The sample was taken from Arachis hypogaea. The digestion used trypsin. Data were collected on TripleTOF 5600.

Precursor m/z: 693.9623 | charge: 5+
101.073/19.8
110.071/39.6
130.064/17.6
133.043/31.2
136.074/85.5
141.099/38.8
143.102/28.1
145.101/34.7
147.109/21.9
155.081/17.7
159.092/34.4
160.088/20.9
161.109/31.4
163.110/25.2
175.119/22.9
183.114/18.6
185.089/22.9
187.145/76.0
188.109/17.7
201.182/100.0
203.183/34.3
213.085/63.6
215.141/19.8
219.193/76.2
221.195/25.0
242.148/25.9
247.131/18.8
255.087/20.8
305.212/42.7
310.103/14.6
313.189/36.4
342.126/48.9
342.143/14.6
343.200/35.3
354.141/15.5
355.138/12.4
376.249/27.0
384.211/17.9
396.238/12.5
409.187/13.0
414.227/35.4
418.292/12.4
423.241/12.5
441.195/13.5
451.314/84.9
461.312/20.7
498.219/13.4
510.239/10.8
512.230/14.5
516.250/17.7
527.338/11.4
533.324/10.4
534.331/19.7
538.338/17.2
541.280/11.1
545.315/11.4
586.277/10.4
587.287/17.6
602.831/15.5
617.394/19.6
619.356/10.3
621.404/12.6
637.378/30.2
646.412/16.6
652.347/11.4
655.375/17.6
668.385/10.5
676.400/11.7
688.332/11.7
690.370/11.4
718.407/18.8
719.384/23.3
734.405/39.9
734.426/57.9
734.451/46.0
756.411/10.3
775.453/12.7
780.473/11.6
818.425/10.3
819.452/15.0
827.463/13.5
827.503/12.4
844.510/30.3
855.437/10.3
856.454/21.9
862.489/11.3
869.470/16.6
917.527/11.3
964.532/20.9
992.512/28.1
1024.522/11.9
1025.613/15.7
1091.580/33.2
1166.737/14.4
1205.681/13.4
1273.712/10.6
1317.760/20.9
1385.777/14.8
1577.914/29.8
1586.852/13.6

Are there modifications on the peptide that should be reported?
Yes, the following: carbamidomethylation on C16, an iTRAQ 8-plex tag on K21 and an iTRAQ 8-plex tag on K25.

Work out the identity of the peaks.
451.314 -> y1; 637.378 -> y3; 734.426 -> y4; 1166.737 -> y5; 1577.914 -> y9; 869.470 -> y10(2+); 215.141 -> b2; 343.200 -> b3; 414.227 -> b4; 655.375 -> b6; 818.425 -> b7; 917.527 -> b8; 619.356 -> y3-H2O; 668.385 -> y6-NH3(2+); 780.473 -> y9-H2O(2+); 187.145 -> a2; 690.370 -> precursor-H2O(5+); 342.126 -> internal PDE; 441.195 -> internal PDEV; 676.400 -> internal GWK[iTRAQ8plex]; 133.043 -> imm. C(cam); 136.074 -> imm. Y; 159.092 -> imm. W; 305.212 -> intact tag

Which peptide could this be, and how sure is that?
TLQALQYVQENPDEVC[Carbamidomethyl]PAGWK[iTRAQ8plex]PGEK[iTRAQ8plex], almost certain

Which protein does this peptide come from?
thioredoxin-dependent peroxiredoxin (Ahy_A02g005667, A0A445E7Y2), residues 228 to 252; number of other genes with the same peptide: 2.

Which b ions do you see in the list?
b2, b3, b4, b6, b7 and b8.

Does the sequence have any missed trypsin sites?
No, none.

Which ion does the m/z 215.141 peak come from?
What appears at m/z 215.141 is b2, namely the first 2 residues (TL), charge 1+.